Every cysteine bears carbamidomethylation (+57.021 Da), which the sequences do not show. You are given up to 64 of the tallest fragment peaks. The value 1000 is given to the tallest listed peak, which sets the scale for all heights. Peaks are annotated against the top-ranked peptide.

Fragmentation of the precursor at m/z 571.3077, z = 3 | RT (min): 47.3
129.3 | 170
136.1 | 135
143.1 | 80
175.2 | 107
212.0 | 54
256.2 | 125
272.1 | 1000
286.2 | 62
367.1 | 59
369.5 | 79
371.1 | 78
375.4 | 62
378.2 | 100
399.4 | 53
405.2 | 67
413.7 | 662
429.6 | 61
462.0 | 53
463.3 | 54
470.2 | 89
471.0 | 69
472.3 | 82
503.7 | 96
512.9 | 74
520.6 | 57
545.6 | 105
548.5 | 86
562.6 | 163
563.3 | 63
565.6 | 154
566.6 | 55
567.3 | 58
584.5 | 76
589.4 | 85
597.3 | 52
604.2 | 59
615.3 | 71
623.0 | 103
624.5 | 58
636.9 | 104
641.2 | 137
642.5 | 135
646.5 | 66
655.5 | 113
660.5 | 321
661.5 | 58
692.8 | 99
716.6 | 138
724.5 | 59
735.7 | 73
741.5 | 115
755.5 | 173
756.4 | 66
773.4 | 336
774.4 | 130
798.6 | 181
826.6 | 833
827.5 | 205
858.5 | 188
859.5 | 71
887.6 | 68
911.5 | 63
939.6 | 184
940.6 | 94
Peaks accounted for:
y(1): 175.2
y(2): 272.1
y(5): 589.4
y(6): 660.5
y(7): 773.4
b(2)^2+: 136.1
b(5): 584.5
b(7): 755.5
b(8): 826.6
b(8)^2+: 413.7
b(9): 939.6
b(11)^2+: 562.6
b(5)-NH3: 567.3
a(1): 129.3
prec-H2O^3+: 565.6
y(6) isotope: 661.5
b(7) isotope: 756.4
y(7) isotope: 774.4
b(8) isotope: 827.5
b(9) isotope: 940.6
Likeliest peptide: RNEALGNAILATTDPR - firm, 99%
Modified residues: none | Formula: C71H122N24O25 | Calculated mass: 1710.9013 Da | Bond coverage: 9 of 15

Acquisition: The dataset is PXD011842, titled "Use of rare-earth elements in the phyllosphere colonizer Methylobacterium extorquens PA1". This sample is of Methylorubrum extorquens PA1 origin. The digestion used trypsin. MS/MS on Orbitrap Fusion, fragmentation by HCD. The fragment scans are low resolution (about ±0.5 m/z).